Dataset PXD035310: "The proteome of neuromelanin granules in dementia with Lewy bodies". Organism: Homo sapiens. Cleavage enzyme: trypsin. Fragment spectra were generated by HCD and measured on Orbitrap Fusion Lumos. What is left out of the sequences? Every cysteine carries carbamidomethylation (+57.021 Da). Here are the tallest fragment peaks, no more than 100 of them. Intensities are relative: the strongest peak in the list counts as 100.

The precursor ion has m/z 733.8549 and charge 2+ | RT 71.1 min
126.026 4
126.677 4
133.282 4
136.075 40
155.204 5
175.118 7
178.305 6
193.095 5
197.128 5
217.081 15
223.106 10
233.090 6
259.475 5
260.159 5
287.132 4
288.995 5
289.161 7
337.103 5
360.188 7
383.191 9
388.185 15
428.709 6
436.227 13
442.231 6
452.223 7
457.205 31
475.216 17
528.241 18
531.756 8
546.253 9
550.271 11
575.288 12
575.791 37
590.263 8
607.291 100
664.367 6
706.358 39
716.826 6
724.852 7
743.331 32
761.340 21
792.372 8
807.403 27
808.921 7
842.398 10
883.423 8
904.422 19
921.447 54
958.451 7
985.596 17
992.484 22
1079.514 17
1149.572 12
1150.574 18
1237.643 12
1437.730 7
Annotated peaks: 175.118 -> y1+ | 289.161 -> y2+ | 436.227 -> y3+ | 550.271 -> y4+ | 607.291 -> y5+ | 706.358 -> y6+ | 807.403 -> y7+ | 921.447 -> y8+ | 992.484 -> y9+ | 1079.514 -> y10+ | 388.185 -> b3+ | 475.216 -> b4+ | 546.253 -> b5+ | 761.340 -> b7+ | 590.263 -> y5-NH3+ | 904.422 -> y8-NH3+ | 452.223 -> y8-H2O++ | 457.205 -> b4-H2O+ | 528.241 -> b5-H2O+ | 743.331 -> b7-H2O+ | 842.398 -> b8-H2O+ | 197.128 -> a2+ | 360.188 -> a3+ | 724.852 -> p-H2O++ | 287.132 -> internal ANT | 136.075 -> imm Y
ID: [Gln->pyro-Glu]-QLYSANTVGNFNR 0.99
PTMs: cyclisation to pyroglutamate on the N-terminus
Molecular formula: C64H95N19O21
Backbone bonds with an ion: 10 of 12
From protein: A-type potassium channel modulatory protein DPP6 (DPP6, P42658)
Taxon: Homo sapiens
Observed mass: 1465.695 Da